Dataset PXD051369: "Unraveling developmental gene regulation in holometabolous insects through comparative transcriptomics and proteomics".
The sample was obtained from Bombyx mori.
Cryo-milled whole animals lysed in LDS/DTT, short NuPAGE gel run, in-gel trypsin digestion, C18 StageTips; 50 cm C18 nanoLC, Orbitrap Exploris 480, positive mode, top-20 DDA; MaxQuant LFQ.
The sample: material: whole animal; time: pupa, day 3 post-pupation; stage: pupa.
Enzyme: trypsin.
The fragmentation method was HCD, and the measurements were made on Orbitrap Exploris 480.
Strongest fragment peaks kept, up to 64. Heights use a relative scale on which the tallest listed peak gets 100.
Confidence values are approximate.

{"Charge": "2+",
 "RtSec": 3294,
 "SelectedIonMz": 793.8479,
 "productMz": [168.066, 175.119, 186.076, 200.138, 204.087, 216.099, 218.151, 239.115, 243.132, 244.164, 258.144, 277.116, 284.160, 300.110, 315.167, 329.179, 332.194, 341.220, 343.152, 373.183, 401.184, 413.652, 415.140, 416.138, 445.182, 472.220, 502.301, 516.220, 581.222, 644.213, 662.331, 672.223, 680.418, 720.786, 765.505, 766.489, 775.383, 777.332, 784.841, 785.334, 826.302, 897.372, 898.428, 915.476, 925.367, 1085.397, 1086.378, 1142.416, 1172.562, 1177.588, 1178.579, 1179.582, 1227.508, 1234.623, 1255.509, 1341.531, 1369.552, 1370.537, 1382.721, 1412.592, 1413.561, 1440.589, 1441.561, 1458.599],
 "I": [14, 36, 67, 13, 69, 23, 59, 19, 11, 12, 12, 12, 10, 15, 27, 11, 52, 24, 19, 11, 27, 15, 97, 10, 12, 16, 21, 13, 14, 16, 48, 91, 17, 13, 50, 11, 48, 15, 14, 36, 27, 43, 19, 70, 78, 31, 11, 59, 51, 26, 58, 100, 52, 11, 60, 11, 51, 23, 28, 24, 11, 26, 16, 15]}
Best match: C[Pyro-carbamidomethyl]RDPC[Carbamidomethyl]PGVC[Carbamidomethyl]GLNAK [75%]; or other [25%]
Fragment ions: y2 = 218.151, b2 = 300.110, y3-NH3 = 315.167, y3 = 332.194, b7^2 = 413.652, b3 = 415.140, y5 = 502.301, y6 = 662.331, b5 = 672.223, b13^2 = 720.786, parent-H2O^2 = 784.841, parent-NH3^2 = 785.334, b7 = 826.302, a8 = 897.372, y9 = 915.476, b8 = 925.367, b9 = 1085.397, b10 = 1142.416, y11 = 1172.562, a11 = 1227.508, b11 = 1255.509, b12 = 1369.552, a13 = 1412.592, b13 = 1440.589